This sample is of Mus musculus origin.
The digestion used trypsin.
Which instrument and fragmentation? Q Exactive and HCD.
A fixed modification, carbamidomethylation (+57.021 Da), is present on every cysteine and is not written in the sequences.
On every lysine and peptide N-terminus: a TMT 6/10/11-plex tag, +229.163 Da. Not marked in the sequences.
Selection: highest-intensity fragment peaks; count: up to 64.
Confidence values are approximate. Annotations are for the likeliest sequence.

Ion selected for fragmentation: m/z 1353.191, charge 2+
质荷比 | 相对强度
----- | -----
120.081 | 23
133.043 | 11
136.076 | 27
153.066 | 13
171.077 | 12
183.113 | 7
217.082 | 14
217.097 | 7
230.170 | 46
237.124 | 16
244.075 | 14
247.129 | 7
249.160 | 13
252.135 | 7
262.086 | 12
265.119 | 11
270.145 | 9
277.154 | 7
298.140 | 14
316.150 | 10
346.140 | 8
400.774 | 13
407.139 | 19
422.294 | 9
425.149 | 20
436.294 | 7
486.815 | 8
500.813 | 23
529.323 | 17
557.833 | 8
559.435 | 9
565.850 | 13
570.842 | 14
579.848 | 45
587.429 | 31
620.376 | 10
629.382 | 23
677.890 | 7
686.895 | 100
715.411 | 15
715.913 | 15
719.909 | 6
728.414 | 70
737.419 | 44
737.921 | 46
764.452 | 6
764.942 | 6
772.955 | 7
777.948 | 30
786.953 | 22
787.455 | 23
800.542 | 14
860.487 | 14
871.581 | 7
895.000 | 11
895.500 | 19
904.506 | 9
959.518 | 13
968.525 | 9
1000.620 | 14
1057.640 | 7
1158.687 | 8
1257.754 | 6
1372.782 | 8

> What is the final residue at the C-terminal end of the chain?
The residue is aspartate (D).

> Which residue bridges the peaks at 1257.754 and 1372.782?
The separation is 115.028, consistent with aspartate (D) at residue mass 115.027.

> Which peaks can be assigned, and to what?
y2 +LD = 247.129 | b1 +K = 587.429 | b3 +VN = 800.542 | b4 +A = 871.581 | b5 +E = 1000.620 | b6 +G = 1057.640 | b7 +T = 1158.687 | b8 +V = 1257.754 | b9 +D = 1372.782 | b10++ +T = 737.419 | b11++ +V = 786.953 | b12++ +F = 860.487 | b14++ +SE = 968.525 | b10-H2O++ = 728.414 | b11-H2O++ = 777.948 | b13-H2O++ = 895.000 | b14-H2O++ = 959.518 | a1 = 559.435 | int. TVD-H2O = 298.140 | int. TVD = 316.150 | int. CTY-H2O = 407.139 | int. CTY = 425.149 | immonium F = 120.081 | immonium C(cam) = 133.043 | immonium Y = 136.076 | intact tag = 230.170 | b10++ M+1 = 737.921 | b11++ M+1 = 787.455 | b13-H2O++ M+1 = 895.500

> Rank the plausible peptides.
- KVNAEGTVDTVFSEVCTYLD (99%)

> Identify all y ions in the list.
y2.